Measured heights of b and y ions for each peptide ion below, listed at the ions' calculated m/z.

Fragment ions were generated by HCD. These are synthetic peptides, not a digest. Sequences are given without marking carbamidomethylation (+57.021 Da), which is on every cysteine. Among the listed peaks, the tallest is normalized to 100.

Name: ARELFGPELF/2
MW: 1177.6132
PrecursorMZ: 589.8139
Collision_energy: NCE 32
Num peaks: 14
166.086 19 y1
279.170 11 y2
337.685 1 b6++
357.188 2 b3
386.211 4 b7++
450.732 4 b8++
470.272 6 b4
505.266 1 y4
562.287 1 y5
617.341 18 b5
674.362 35 b6
771.415 2 b7
900.457 100 b8
1013.541 16 b9

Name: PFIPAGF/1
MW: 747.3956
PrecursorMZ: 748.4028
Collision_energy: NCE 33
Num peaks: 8
166.086 9 y1
223.108 6 y2
245.128 54 b2
294.145 12 y3
358.213 19 b3
391.198 100 y4
455.265 4 b4
504.282 13 y5

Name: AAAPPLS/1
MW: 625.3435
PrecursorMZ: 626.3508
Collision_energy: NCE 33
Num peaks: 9
143.081 2 b2
214.119 4 b3
219.134 2 y2
311.171 2 b4
316.187 18 y3
408.224 1 b5
413.239 100 y4
484.277 3 y5
521.308 1 b6

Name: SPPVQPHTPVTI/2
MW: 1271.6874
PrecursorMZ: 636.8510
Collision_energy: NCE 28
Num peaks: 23
132.102 5 y1
185.092 53 b2
233.150 30 y2
282.145 10 b3
381.213 10 b4
422.719 2 b8++
429.271 18 y4
471.246 1 b9++
509.272 17 b5
520.780 12 b10++
530.318 6 y5
544.809 10 y10++
571.304 7 b11++
593.335 26 y11++
667.377 6 y6
743.383 4 b7
764.430 34 y7
844.431 15 b8
892.489 9 y8
991.557 8 y9
1040.552 19 b10
1088.610 100 y10
1141.600 4 b11

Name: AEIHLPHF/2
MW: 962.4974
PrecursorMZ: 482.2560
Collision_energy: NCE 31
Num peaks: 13
166.086 8 y1
201.087 53 b2
303.145 48 y2
325.674 45 y5++
382.216 22 y6++
399.716 15 b7++
400.198 100 y3
451.230 17 b4
513.282 22 y4
564.314 15 b5
650.341 26 y5
661.367 5 b6
763.425 8 y6

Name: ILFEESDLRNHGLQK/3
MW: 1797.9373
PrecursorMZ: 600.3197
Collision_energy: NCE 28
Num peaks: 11
147.113 3 y1
227.175 15 b2
275.171 1 y2
445.277 2 y4
483.286 5 y8++
584.315 4 y10++
648.836 10 y11++
713.358 16 y12++
786.892 100 y13++
843.434 24 y14++
965.564 1 y8

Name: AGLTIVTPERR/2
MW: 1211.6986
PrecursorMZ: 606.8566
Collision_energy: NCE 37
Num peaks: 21
129.066 6 b2
175.119 100 y1
242.150 46 b3
329.685 12 y5++
331.220 45 y2
343.198 69 b4
379.219 15 y6++
435.761 17 y7++
456.282 10 b5
460.263 2 y3
486.285 36 y8++
542.827 16 y9++
555.350 4 b6
557.315 37 y4
571.338 15 y10++
656.398 3 b7
658.363 39 y5
757.432 46 y6
870.516 19 y7
971.563 12 y8
1038.594 9 b10

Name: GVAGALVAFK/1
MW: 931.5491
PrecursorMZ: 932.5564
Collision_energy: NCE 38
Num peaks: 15
147.113 45 y1
157.097 13 b2
228.134 28 b3
285.156 41 b4
294.181 73 y2
356.193 100 b5
365.218 60 y3
464.287 42 y4
469.277 65 b6
568.345 10 b7
577.371 14 y5
639.382 2 b8
648.408 4 y6
705.429 5 y7
776.466 4 y8

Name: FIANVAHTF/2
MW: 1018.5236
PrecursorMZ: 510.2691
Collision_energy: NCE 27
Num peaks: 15
166.086 4 y1
261.160 30 b2
267.134 3 y2
332.197 5 b3
404.193 15 y3
436.735 2 y8++
446.240 2 b4
475.230 11 y4
545.308 2 b5
574.298 6 y5
688.341 16 y6
753.404 1 b7
759.378 100 y7
854.452 2 b8
872.462 8 y8